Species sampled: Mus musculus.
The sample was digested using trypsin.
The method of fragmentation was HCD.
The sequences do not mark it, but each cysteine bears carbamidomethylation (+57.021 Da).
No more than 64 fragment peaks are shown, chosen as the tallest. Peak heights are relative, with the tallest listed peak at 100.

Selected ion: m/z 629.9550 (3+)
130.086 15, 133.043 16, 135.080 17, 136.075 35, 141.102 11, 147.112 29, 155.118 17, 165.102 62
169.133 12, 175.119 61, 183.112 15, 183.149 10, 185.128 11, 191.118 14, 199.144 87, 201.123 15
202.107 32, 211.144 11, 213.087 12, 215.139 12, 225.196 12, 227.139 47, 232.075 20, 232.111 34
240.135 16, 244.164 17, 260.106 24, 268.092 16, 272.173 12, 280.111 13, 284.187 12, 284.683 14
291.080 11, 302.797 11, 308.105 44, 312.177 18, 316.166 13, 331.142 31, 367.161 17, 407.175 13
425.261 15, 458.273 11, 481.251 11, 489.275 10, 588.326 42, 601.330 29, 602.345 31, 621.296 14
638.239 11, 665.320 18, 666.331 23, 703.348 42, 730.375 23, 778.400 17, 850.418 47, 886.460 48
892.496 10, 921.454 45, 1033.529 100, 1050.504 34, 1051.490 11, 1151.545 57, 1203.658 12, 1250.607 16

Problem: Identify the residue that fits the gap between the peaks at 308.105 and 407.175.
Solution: Between the peaks lies a gap of 99.070, matching valine (V), for which the residue mass is 99.068.

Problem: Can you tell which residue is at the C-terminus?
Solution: Arginine [R].

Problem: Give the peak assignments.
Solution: {"175.119": "y1", "312.177": "y2", "425.261": "y3", "588.326": "y4", "703.348": "y5", "850.418": "y6", "921.454": "y7", "1050.504": "y8", "1151.545": "y9", "1250.607": "y10", "308.105": "b2", "407.175": "b3", "638.239": "b5", "280.111": "a2", "331.142": "internal CVA", "133.043": "immonium C(cam)", "136.075": "immonium Y"}

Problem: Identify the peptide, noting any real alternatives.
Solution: FCVACVTEAFDYLHR, 0.99

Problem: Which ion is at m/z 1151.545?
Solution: Identity of m/z 1151.545: y9 - the last 9 residues (TEAFDYLHR), charge 1+.

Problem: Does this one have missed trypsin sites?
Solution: Count: 0.

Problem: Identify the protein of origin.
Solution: cGMP-dependent protein kinase (Prkg2, Q8CAH8), residues 555 to 569.

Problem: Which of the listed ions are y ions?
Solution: y1, y2, y3, y4, y5, y6, y7, y8, y9 and y10.